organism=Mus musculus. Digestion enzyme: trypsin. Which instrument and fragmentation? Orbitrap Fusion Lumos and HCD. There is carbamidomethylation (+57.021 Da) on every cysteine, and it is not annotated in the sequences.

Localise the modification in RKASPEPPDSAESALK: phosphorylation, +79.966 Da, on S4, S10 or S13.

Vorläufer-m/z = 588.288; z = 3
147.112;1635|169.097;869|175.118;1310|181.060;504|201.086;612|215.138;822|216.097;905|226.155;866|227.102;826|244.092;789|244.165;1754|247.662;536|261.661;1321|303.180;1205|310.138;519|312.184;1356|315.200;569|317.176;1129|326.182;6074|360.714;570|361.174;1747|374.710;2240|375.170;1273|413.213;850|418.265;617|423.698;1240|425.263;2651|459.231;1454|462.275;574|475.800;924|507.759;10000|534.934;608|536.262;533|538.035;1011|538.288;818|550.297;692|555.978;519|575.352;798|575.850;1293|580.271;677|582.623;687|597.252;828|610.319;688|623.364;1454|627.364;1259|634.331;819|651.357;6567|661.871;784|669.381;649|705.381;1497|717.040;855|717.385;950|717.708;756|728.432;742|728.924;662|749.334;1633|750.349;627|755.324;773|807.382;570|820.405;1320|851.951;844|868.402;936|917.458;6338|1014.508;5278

On the basis of y(10)^2+ at 507.759, y(9) at 917.458 and y(10) at 1014.508, the site that fits is S4, not S10. Ion evidence (y(10)^2+ at 507.759, y(9) at 917.458 and y(10) at 1014.508) fits S4, not S13. S4 bears the modification, and the peptide is RKAS(ph)PEPPDSAESALK.

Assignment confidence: 90%
Fragment assignments: 147.112 y(1); 418.265 y(4); 705.381 y(7); 820.405 y(8); 917.458 y(9); 459.231 y(9)^2+; 1014.508 y(10); 507.759 y(10)^2+; 749.334 b(6); 375.170 b(6)^2+; 423.698 b(7)^2+; 425.263 b(4)-H3PO4; 261.661 b(5)-H3PO4^2+; 651.357 b(6)-H3PO4; 326.182 b(6)-H3PO4^2+; 374.710 b(7)-H3PO4^2+; 201.086 internal AE; 227.102 internal PE; 310.138 internal PPD; 597.252 internal PPDSAE